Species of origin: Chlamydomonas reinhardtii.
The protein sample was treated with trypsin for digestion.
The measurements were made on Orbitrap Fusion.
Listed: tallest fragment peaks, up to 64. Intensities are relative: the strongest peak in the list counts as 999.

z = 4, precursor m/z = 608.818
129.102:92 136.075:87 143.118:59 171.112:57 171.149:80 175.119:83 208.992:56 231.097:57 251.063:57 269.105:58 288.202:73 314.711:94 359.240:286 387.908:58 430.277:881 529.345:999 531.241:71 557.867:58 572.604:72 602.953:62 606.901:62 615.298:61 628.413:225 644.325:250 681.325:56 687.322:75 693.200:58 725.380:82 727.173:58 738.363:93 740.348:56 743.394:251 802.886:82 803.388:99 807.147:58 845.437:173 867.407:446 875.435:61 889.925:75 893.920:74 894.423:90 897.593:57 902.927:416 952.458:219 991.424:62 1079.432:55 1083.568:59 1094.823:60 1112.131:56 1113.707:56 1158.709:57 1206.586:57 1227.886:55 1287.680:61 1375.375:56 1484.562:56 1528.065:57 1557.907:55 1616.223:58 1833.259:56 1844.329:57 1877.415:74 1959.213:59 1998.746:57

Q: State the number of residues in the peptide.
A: 23 amino acid residues.

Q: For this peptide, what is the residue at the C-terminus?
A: That is arginine (R).

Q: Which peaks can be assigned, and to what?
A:
175.119	y1
288.202	y2
359.240	y3
430.277	y4
529.345	y5
628.413	y6
314.711	y6^2
845.437	y16^2
531.241	b5
644.325	b6
743.394	b7
738.363	b14^2
802.886	b15^2
867.407	b16^2
902.927	b17^2
952.458	b18^2
725.380	b7-H2O
893.920	b17-H2O^2
143.118	int. AV-CO
171.112	int. AV
231.097	int. TE
803.388	b15^2 M+1
894.423	b17-H2O^2 M+1

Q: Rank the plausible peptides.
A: KEGTDIVTETDKASEEAVVAAIR
Match probability: 99%
Runners-up: none